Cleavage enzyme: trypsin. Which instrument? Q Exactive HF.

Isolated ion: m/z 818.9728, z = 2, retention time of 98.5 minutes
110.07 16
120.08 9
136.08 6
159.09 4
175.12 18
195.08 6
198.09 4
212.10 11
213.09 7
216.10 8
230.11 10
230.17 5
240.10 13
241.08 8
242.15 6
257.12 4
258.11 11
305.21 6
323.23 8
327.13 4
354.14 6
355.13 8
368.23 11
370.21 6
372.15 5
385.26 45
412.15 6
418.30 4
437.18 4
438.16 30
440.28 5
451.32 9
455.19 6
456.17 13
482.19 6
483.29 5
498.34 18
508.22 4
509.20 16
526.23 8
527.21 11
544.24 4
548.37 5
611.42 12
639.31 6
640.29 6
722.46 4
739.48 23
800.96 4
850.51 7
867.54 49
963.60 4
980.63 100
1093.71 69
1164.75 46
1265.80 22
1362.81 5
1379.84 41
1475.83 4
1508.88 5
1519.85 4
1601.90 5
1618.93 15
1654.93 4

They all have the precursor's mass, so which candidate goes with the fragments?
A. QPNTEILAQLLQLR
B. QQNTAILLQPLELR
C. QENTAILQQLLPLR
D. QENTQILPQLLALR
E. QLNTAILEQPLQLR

Candidate C. b and y ions matched in the spectrum: 2 for A, 3 for B, 15 for C, 7 for D and 3 for E.

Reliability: 0.99
Assigned peaks: 175.12 [y1], 198.09 [internal-NT-H2O], 216.10 [internal-NT], 230.11 [a2], 240.10 [b2-H2O], 241.08 [b2-NH3], 242.15 [internal-LQ], 257.12 [internal-QQ], 258.11 [b2], 354.14 [b3-H2O], 355.13 [b3-NH3], 368.23 [y3-NH3], 370.21 [internal-LQQ], 372.15 [b3], 385.26 [y3], 455.19 [b4-H2O], 456.17 [b4-NH3], 483.29 [internal-ILQQ], 498.34 [y4], 526.23 [b5-H2O], 527.21 [b5-NH3], 544.24 [b5], 611.42 [y5], 639.31 [b6-H2O], 640.29 [b6-NH3], 722.46 [y6-NH3], 739.48 [y6], 850.51 [y7-NH3], 867.54 [y7], 963.60 [y8-NH3], 980.63 [y8], 1093.71 [y9], 1164.75 [y10], 1265.80 [y11], 1362.81 [y12-NH3], 1379.84 [y12], 1508.88 [y13]